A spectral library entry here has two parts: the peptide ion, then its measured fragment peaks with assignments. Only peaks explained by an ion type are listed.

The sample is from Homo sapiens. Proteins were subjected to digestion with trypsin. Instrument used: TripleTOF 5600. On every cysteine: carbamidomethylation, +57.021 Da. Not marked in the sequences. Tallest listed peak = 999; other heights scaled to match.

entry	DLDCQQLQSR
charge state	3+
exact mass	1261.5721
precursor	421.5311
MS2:
86.096; 75 "imm(L/I)" / 101.073; 64 "imm(Q)" / 175.120; 53 "y1" / 201.126; 649 "a2" / 229.118; 189 "b2" / 262.154; 362 "y2" /
276.065; 109 "int. DC" / 307.180; 48 "y5-H2O²⁺" / 344.152; 137 "b3" / 372.205; 78 "y3-H2O" / 373.184; 141 "y3-NH3" / 390.213; 999 "y3" /
404.123; 102 "int. DCQ" / 417.154; 44 "int. CQQ" / 460.223; 72 "y7²⁺" / 503.303; 438 "y4" / 509.231; 59 "y8-NH3²⁺" / 614.323; 64 "y5-NH3" /
631.350; 227 "y5" / 632.234; 75 "b5" / 743.273; 64 "b6-NH3" / 759.404; 127 "y6" / 760.293; 222 "b6"
Reliability: 0.99

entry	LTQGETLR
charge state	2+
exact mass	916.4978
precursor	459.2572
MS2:
86.098; 185 "imm(L/I)" / 101.071; 112 "imm(Q)" / 175.119; 90 "y1" / 187.144; 282 "a2" / 215.140; 322 "b2" / 288.198; 128 "y2" /
343.187; 140 "y6-H2O²⁺" / 352.196; 125 "y6²⁺" / 389.249; 152 "y3" / 402.718; 140 "y7²⁺" / 450.257; 224 "precursor-H2O²⁺" / 518.296; 138 "y4" /
575.321; 999 "y5" / 685.354; 97 "y6-H2O" / 686.361; 296 "y6-NH3" / 703.361; 647 "y6" / 804.431; 478 "y7"
Reliability: 0.99

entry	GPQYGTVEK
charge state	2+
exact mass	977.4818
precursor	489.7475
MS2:
84.043; 94 "imm(E-H2O)" / 101.071; 173 "imm(Q)" / 102.055; 109 "imm(E)" / 127.088; 220 "a2" / 129.104; 156 "y1-H2O" / 147.115; 109 "y1" /
226.117; 125 "int. PQ" / 229.118; 78 "int. VE" / 265.132; 82 "b3-H2O" / 276.151; 172 "y2" / 283.139; 173 "b3" / 375.224; 118 "y3" /
387.191; 78 "int. GTVE" / 403.713; 86 "y7-H2O²⁺" / 446.204; 113 "b4" / 461.242; 110 "y8²⁺" / 476.268; 102 "y4" / 480.752; 160 "precursor-H2O²⁺" /
481.242; 115 "precursor-NH3²⁺" / 533.299; 650 "y5" / 678.354; 109 "y6-H2O" / 696.368; 999 "y6" / 807.397; 303 "y7-NH3" / 824.419; 395 "y7"
Reliability: 0.99

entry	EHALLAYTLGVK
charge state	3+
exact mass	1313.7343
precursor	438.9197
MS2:
86.098; 326 "imm(L/I)" / 136.077; 491 "imm(Y)" / 207.113; 232 "int. AY-CO" / 215.141; 204 "int. TL" / 235.108; 149 "int. AY" / 246.182; 148 "y2" /
265.119; 107 "int. YT" / 267.113; 274 "b2" / 272.163; 122 "int. TLG" / 303.202; 686 "y3" / 320.133; 189 "b3-H2O" / 340.707; 149 "y6²⁺" /
416.288; 824 "y4" / 432.921; 148 "precursor-H2O³⁺" / 451.232; 999 "b4" / 517.329; 916 "y5" / 564.310; 740 "b5" / 617.336; 108 "b6-H2O" /
662.376; 260 "y6-H2O" / 680.409; 972 "y6" / 733.410; 227 "y7-H2O" / 751.430; 465 "y7" / 798.419; 210 "b7" / 899.466; 111 "b8"
Reliability: 0.99